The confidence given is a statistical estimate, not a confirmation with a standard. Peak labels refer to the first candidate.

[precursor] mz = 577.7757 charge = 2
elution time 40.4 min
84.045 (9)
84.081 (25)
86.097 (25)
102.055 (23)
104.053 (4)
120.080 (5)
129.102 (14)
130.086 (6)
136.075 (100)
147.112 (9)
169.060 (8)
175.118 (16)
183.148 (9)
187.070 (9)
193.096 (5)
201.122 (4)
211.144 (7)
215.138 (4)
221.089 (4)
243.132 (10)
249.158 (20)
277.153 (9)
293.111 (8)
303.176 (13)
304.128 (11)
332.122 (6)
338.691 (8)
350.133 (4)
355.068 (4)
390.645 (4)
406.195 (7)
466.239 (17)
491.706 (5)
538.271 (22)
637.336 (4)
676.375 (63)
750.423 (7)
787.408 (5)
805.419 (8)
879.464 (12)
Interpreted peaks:
* 175.118 = y1+ +R
* 303.176 = y3+ +GA
* 466.239 = y4+ +Y
* 676.375 = y6+ +PL
* 338.691 = y6++
* 805.419 = y7+ +E
* 187.070 = b2+ +EG
* 350.133 = b3+ +Y
* 787.408 = y7-H2O+
* 169.060 = b2-H2O+
* 332.122 = b3-H2O+
* 102.055 = a1+
* 183.148 = internal-PL-CO
* 193.096 = internal-GY-CO
* 211.144 = internal-PL
* 221.089 = internal-GY
* 249.158 = internal-LY-CO
* 277.153 = internal-LY
* 293.111 = internal-YE
* 84.045 = imm(E-H2O)
* 86.097 = imm(L/I)
* 136.075 = imm(Y)
Rank 1: EGYEPLYGAR (confidence 99%)
Mods: none; Monoisotopic mass: 1153.5404 Da; Mass error: -3.1 ppm; Explained intensity: 71%; Bonds covered: 6 of 9; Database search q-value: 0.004; Protein match: Negative regulator of genetic competence ClpC/MecB (clpC, A0A0K2GD33); Measured neutral mass: 1153.537 Da; Order not fixed by the main ion series: E1-G2, P5-L6, G8-A9

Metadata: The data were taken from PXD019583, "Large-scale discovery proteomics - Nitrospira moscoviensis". The analysed material came from Nitrospira moscoviensis. Experimental condition: run type: fraction series; strain: M-1; genome: NZ_CP011801.1; material: cells; medium: NOB mineral salts medium with nitrite; setting: membrane bioreactor, steady state; extract: soluble protein fraction, high pH reversed-phase fractionated; fraction: high pH fraction 3. Protease for the digest: trypsin. For these measurements the instrument was Q Exactive.